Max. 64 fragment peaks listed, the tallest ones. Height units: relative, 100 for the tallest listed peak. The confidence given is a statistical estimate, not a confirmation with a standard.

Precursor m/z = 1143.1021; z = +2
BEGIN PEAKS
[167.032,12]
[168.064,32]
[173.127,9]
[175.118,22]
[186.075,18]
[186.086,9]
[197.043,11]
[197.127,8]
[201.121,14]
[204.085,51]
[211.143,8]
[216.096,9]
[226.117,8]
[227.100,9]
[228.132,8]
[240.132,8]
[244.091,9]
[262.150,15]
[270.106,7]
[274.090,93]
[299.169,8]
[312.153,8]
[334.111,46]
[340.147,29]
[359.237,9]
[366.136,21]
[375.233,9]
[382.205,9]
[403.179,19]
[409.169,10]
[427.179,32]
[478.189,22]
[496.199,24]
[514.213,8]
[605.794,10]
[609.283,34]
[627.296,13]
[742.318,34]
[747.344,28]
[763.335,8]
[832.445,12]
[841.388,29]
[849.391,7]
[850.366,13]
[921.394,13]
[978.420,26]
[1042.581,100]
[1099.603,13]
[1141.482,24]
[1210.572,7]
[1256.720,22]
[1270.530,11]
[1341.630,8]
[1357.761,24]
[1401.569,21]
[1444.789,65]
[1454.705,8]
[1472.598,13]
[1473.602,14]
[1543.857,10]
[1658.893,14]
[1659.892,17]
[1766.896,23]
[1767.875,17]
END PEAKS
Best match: (pyro)-QDLSSLDVSTLTPLSQEIISR, high
Mods: cyclisation to pyroglutamate on the N-terminus
Elemental formula: C98H165N25O37
Mass error: +4.3 ppm
Explained intensity: 47%
Fragment matches: 173.127: internal-LS-CO | 175.118: y1 | 201.121: internal-LS | 211.143: internal-PL | 216.096: internal-SQ | 262.150: y2 | 312.153: a3 | 340.147: b3 | 375.233: y3 | 403.179: internal-DLSS | 409.169: b4-H2O | 427.179: b4 | 496.199: b5-H2O | 514.213: b5 | 609.283: b6-H2O | 627.296: b6 | 742.318: b7 | 832.445: y7 | 841.388: b8 | 1042.581: y9 | 1256.720: y11 | 1357.761: y12 | 1444.789: y13 | 1543.857: y14 | 1658.893: y15 | 1659.892: y15 13C

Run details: Sample species: Sparus aurata. The protease used was trypsin. Acquisition instrument: Q Exactive.